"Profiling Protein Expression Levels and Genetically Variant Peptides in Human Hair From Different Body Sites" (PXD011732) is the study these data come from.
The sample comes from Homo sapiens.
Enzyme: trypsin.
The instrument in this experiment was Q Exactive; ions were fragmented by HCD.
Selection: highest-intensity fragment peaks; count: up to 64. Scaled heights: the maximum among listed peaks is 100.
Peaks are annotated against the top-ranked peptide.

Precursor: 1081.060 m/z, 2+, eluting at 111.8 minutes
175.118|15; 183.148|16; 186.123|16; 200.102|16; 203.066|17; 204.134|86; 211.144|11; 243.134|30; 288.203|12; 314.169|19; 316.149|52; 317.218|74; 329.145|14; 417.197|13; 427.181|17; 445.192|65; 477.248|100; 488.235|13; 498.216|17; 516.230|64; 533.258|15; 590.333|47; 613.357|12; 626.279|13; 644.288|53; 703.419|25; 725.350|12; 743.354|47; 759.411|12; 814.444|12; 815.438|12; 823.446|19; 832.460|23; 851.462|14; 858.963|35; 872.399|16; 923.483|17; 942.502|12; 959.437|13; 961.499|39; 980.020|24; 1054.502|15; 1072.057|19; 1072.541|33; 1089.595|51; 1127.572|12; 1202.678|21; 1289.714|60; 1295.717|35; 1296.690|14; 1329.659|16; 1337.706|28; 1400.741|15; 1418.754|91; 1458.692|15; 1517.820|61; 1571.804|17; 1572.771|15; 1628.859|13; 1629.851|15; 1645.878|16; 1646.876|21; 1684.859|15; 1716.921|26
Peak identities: none
First choice: no peptide assigned
Measured neutral mass: 2160.105 Da